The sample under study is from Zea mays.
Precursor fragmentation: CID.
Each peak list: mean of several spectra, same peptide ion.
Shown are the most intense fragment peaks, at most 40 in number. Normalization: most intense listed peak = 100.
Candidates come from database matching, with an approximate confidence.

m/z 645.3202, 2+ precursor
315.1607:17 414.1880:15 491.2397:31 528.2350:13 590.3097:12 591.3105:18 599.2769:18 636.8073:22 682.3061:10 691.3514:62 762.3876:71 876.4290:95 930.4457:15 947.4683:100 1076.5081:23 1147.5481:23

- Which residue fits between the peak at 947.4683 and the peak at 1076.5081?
  The gap equals 129.0398 and corresponds to glutamate (E), which has a residue mass of 129.0426.

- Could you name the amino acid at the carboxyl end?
  Lysine (K)

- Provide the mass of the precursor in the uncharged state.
  It comes to 1288.626 Da, via (m/z − 1.00728) × 2.

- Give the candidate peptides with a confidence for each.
  AAAEANATVNETK (0.99)

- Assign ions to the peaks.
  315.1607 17 int(TVN)
414.1880 15 b5
491.2397 31 y4
528.2350 13 b6
590.3097 12 y5
591.3105 18 n/a
599.2769 18 b7
636.8073 22 prec-NH3 2+
682.3061 10 b8-H2O
691.3514 62 y6
762.3876 71 y7
876.4290 95 y8
930.4457 15 y9-NH3
947.4683 100 y9
1076.5081 23 y10
1147.5481 23 y11